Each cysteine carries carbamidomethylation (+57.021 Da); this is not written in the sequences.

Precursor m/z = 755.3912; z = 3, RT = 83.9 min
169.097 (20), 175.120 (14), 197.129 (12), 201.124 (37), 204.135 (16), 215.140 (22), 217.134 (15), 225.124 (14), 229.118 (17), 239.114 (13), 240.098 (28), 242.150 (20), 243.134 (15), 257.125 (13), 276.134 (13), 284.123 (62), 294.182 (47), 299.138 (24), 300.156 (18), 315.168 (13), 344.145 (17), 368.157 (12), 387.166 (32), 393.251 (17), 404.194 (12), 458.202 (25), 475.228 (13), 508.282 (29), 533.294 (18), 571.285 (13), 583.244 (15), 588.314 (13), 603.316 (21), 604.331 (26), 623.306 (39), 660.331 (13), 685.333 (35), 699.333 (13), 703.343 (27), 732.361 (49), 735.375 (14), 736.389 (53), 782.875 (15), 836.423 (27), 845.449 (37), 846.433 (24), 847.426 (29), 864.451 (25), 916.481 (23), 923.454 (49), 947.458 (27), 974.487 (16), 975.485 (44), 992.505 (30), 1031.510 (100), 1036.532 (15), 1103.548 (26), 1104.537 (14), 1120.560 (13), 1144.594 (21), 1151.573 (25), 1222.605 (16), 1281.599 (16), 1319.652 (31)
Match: KTMELELADLQQQLDDVFK - secure
Mods: none
Molecular formula: C99H162N24O34S
Intensity explained: 52%
Bonds covered: 13 of 18
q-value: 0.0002
Protein: Myosin motor domain-containing protein (DPMN_000729, A0A9D4MHX9)
Protein's organism: Dreissena polymorpha
Order taken from the database: K1-L5, F18-K19
Annotated peaks: 1031.510 [b9], 736.389 [y6], 732.361 [b6], 294.182 [y2], 975.485 [y8-NH3], 623.306 [y5], 201.124 [int(DL-CO)], 845.449 [b7], 992.505 [y8], 508.282 [y4], 847.426 [y7-NH3], 1103.548 [y9-NH3], 864.451 [y7], 846.433 [y7-H2O], 916.481 [b8], 215.140 [int(EL-CO)], 1144.594 [b10], 603.316 [b5], 242.150 [int(LQ)], 300.156 [int(LAD)], 229.118 [int(DL)], 393.251 [y3], 344.145 [int(LDD)], 243.134 [int(EL)], 225.124 [int(EL-H2O)], 257.125 [int(QQ)], 1120.560 [y9], 197.129 [y3(2+)]

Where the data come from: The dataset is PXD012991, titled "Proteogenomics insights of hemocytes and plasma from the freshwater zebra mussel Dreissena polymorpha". The sample originates from Dreissena polymorpha. Protease used: trypsin. Mass spectrometer used: Q Exactive.